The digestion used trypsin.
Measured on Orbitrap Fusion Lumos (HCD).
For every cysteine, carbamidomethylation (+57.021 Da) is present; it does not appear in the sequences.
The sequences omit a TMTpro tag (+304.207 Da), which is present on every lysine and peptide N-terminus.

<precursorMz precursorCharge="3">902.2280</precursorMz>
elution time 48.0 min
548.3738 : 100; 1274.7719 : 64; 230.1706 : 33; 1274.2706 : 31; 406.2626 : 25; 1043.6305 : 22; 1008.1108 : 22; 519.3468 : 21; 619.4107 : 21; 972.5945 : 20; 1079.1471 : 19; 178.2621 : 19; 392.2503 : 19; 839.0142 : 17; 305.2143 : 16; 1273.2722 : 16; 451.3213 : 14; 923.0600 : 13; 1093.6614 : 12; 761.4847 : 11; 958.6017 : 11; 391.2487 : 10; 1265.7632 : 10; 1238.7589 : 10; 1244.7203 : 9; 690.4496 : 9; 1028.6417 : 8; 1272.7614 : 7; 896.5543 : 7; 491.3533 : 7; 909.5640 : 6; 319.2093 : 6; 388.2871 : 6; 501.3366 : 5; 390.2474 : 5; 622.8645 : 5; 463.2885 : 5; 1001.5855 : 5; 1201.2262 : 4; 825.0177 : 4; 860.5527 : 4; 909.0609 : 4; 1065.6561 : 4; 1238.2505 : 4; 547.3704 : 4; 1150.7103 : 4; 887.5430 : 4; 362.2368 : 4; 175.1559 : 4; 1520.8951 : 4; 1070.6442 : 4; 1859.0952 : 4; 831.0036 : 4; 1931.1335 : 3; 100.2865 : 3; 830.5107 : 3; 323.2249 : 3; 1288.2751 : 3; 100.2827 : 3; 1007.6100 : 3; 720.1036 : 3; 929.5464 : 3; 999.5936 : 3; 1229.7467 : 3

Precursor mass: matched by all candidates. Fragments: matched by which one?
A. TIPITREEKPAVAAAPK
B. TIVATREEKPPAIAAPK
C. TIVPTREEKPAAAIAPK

Best fit: A
Matched fragment ions of the b and y series: 19 for A, 10 for B and 8 for C.

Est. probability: 99%
Fragment ions: y1 451.3213, y2 548.3738, y3 619.4107, y4 690.4496, y5 761.4847, y6 860.5527, y8 1028.6417, y15(2+) 1093.6614, b1 406.2626, b2 519.3468, b8 1244.7203, b8(2+) 622.8645, b9(2+) 839.0142, b10(2+) 887.5430, b11(2+) 923.0600, b12(2+) 972.5945, b13(2+) 1008.1108, b14(2+) 1043.6305, b15(2+) 1079.1471, b2-H2O 501.3366, b13-NH3(2+) 999.5936, b15-NH3(2+) 1070.6442, a2 491.3533, precursor-NH3(3+) 896.5543, whole tag 305.2143